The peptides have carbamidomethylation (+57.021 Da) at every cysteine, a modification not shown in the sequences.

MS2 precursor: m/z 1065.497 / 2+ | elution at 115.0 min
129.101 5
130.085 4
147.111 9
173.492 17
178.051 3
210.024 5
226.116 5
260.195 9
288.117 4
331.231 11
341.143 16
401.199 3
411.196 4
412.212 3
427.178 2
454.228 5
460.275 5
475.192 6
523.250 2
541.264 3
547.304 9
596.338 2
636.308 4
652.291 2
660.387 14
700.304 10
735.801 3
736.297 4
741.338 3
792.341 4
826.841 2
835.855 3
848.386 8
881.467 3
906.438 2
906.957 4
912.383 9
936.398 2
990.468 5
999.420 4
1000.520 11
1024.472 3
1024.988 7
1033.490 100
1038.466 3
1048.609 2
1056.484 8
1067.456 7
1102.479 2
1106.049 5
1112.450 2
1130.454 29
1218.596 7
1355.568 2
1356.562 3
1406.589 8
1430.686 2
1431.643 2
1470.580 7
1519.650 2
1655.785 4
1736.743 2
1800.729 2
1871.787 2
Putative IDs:
1. (ac)-M(ox)ERPQPDSMPQDLSEALK (prob. 0.99)
Mods: acetylation on the N-terminus and oxidation on M1 | Theoretical neutral mass: 2128.9769 Da | Cleavages seen: 13 of 17 | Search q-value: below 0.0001 | Protein: Heme oxygenase 1 (Hmox1, P14901) | Precursor neutral mass: 2128.979 Da | Order taken from the database: M1-E2, P4-Q5, P6-D7, P10-Q11
Fragment ions:
147.111,y1
260.195,y2
331.231,y3
460.275,y4
547.304,y5
660.387,y6
1000.520,y9
1218.596,y11
1430.686,y13
1655.785,y15
906.438,y16(2+)
475.192,b3
700.304,b5
912.383,b7
999.420,b8
1130.454,b9
1355.568,b11
1470.580,b12
735.801,b12(2+)
792.341,b13(2+)
835.855,b14(2+)
129.101,y1-H2O
130.085,y1-NH3
411.196,b3-CH4SO
636.308,b5-CH4SO
848.386,b7-CH4SO
1112.450,b9-H2O
1406.589,b12-CH4SO
826.841,b14-H2O(2+)
1033.490,prec-CH4SO(2+)
1056.484,prec-H2O(2+)
288.117,internal-SEA
341.143,internal-QPD
401.199,internal-LSEA
454.228,internal-PQDL
736.297,b12(2+) isotope
1356.562,b11 isotope

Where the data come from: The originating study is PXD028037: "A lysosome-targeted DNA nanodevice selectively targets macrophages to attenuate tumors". The sample under study is from Mus musculus. The study asks why tumor-associated macrophages cross-present antigens poorly, linking this to hyperactive lysosomal cysteine protease activity, and tests a lysosome-targeted DNA nanodevice (E64-DNA) that inhibits these proteases in mouse tumor models. Proteomics compared whole-cell lysates of M1 and M2 bone marrow-derived macrophages and sorted M1-like and M2-like tumor-associated macrophages. Enzyme used for proteolysis: trypsin. Instrument and fragmentation method: Orbitrap Fusion Lumos, HCD.